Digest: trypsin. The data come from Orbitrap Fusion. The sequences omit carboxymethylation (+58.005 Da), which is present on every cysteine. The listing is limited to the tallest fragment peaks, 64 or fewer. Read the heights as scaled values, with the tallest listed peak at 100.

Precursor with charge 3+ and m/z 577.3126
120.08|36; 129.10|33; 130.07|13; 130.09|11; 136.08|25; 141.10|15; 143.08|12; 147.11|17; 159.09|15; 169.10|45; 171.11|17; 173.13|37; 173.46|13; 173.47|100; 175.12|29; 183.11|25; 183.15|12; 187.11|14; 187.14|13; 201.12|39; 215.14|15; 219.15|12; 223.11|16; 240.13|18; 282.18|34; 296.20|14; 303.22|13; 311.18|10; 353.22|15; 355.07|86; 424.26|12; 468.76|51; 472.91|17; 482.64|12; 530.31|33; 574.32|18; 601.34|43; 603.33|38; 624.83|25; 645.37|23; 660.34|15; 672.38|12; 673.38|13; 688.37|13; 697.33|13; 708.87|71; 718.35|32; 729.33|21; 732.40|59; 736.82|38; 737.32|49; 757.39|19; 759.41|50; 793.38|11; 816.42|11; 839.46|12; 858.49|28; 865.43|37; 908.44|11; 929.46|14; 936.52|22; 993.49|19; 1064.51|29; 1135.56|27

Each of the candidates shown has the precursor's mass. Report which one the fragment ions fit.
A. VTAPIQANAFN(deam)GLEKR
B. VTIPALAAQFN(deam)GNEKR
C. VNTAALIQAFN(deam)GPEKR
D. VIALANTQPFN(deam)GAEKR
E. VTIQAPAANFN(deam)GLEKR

Pick B, VTIPALAAQFN(deam)GNEKR. A count of matched b and y ions gives 4 for A, 12 for B, 2 for C, 2 for D and 4 for E.

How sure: confident
Matched peaks:
  708.87 y13^2+
  201.12 b2
  603.33 y5
  173.13 a2
  865.43 y7
  120.08 imm. F
  282.18 internal IPA
  718.35 y6
  175.12 y1
  1064.51 y9
  1135.56 y10
  624.83 y11^2+
  183.11 b2-H2O
  993.49 y8
  472.91 y13^3+
  353.22 internal PALA
  660.34 y12^2+
  296.20 b3-H2O
  303.22 y2
  424.26 internal PALAA